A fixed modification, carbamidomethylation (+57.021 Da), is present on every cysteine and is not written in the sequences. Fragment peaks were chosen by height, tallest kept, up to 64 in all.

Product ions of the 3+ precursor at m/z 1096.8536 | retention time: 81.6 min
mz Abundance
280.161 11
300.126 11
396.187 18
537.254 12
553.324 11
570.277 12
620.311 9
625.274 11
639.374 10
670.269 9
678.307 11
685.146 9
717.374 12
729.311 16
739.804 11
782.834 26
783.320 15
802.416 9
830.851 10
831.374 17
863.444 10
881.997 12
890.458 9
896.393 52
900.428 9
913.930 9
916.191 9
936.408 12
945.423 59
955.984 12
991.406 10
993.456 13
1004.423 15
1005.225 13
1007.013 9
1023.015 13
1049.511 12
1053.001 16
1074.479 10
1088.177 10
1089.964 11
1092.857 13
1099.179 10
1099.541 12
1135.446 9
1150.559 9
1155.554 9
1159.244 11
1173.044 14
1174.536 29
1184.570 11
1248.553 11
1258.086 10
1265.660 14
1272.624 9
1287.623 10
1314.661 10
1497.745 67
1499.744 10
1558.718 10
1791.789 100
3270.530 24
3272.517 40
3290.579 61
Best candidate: LSDNNSGGMGAMIMGGANLPLITQNFNTM[Oxidation]FR (prob. 90%)
Modified residues: oxidation on M29 | Formula: C138H222N40O45S4 | Calculated mass: 3287.5196 Da | Share of listed intensity explained: 33% | Source protein: Hypothetical lipoprotein (Fjoh_5006, A5F9W8) | Taxon: Flavobacterium johnsoniae | Observed mass: 3287.539 Da
Fragment ions: 570.277 -> y4, 831.374 -> y6, 945.423 -> y7, 537.254 -> y8^2, 1174.536 -> y9, 1287.623 -> y10, 1497.745 -> y12, 1272.624 -> y23^2, 1004.423 -> b11, 1135.446 -> b12, 1248.553 -> b13, 1791.789 -> b19, 670.269 -> b7-H2O

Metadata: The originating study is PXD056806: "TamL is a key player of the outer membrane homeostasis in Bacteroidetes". Sample origin: Flavobacterium johnsoniae. The proteins had been digested by trypsin. Instrument of acquisition: timsTOF Pro.